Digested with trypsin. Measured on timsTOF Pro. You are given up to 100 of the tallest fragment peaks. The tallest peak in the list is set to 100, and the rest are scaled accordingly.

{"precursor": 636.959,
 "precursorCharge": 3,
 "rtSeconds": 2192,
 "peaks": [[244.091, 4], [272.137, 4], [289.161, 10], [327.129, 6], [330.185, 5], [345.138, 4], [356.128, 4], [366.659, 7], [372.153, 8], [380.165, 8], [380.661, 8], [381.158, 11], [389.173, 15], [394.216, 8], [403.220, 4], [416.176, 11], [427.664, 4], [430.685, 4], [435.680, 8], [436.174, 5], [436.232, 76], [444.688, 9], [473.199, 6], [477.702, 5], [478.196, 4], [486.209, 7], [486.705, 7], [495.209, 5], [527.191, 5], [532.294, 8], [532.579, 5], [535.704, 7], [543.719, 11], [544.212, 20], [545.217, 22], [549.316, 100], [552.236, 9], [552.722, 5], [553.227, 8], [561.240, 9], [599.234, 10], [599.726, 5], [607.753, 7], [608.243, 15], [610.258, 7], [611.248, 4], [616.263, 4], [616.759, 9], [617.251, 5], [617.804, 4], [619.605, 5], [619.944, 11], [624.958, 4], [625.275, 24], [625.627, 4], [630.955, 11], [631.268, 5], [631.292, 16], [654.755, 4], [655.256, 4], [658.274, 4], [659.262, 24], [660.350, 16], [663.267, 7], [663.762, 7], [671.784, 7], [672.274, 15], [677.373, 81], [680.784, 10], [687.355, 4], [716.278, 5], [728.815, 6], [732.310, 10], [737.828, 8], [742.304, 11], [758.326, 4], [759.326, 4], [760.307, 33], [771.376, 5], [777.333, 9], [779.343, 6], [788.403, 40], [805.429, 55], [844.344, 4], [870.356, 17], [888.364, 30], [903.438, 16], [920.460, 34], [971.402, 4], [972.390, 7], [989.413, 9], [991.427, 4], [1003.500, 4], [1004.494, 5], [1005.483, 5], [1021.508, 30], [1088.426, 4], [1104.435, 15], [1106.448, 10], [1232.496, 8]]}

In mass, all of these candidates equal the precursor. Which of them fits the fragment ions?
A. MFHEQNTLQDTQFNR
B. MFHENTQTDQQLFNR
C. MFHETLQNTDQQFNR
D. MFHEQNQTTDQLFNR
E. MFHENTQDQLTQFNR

B: MFHENTQTDQQLFNR. b and y ions matched to peaks: 7 for A, 22 for B, 4 for C, 9 for D and 10 for E.

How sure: very strong, 99%
Annotation: y2 at 289.161, y3 at 436.232, y4 at 549.316, y5 at 677.373, y6 at 805.429, y6++ at 403.220, y7 at 920.460, y8 at 1021.508, b3 at 416.176, b4 at 545.217, b5 at 659.262, b6 at 760.307, b6++ at 380.661, b7 at 888.364, b7++ at 444.688, b8 at 989.413, b8++ at 495.209, b9 at 1104.435, b9++ at 552.722, b10 at 1232.496, b10++ at 616.759, b11++ at 680.784, y2-NH3 at 272.137, y4-NH3 at 532.294, y5-NH3 at 660.350, y6-NH3 at 788.403, y7-NH3 at 903.438, y8-H2O at 1003.500, y8-NH3 at 1004.494, b6-H2O at 742.304, b7-H2O at 870.356, b7-H2O++ at 435.680, b7-NH3++ at 436.174, b8-H2O at 971.402, b8-NH3 at 972.390, b8-H2O++ at 486.209, b8-NH3++ at 486.705, b9-H2O++ at 543.719, b9-NH3++ at 544.212, b10-H2O++ at 607.753, b10-NH3++ at 608.243, b11-H2O++ at 671.784, b11-NH3++ at 672.274, b12-NH3++ at 728.815, a5 at 631.268, a6 at 732.310, parent-H2O+++ at 630.955, parent-NH3+++ at 631.292, int. EN at 244.091, int. ENT-H2O at 327.129, int. ENT at 345.138, int. DQQ at 372.153, int. ENTQ at 473.199